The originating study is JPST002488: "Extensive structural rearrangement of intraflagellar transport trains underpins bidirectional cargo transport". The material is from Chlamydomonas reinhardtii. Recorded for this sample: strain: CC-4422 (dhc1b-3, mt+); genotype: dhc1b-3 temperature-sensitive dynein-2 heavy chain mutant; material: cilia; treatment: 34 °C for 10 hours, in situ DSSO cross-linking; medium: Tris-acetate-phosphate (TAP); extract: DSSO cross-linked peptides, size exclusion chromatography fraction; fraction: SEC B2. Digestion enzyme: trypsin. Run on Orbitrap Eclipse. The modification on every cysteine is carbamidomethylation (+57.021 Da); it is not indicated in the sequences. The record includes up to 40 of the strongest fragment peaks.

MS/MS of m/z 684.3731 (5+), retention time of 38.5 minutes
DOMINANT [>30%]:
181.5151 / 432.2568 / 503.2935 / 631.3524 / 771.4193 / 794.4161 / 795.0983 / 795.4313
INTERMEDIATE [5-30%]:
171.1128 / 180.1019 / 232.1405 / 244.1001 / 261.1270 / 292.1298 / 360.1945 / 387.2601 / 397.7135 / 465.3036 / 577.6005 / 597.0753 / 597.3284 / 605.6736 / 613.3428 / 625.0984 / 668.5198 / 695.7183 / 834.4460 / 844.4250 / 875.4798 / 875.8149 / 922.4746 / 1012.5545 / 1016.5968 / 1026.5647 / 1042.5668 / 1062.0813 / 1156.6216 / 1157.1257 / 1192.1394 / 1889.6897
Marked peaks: {"y2 +GR": 232.1405, "y4 +TV": 432.2568, "y5 +A": 503.2935, "y6 +Q": 631.3524, "y7 +Y": 794.4161, "y7(2+)": 397.7135, "y8 +Q": 922.4746, "b2 +LM(ox)": 261.1270, "b3 +V": 360.1945, "b20(2+)": 1042.5668, "b22(2+) +VE": 1156.6216, "b22(3+)": 771.4193, "b23(2+) +A": 1192.1394, "b23(3+)": 795.0983, "b25(3+) +LQ": 875.4798, "y6-18": 613.3428, "internal-AV": 171.1128, "internal-QY": 292.1298, "b23(3+) M+1": 795.4313, "b25(3+) M+1": 875.8149, "b22(2+) M+1": 1157.1257}
Assignment: LM(ox)VSGVLPPHKVDARPLEGAVEALQYQATVGR (prob. 90%)
Monoisotopic mass: 3416.8238 Da; Precursor mass error: +1.5 ppm; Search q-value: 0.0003; Taxon: Chlamydomonas reinhardtii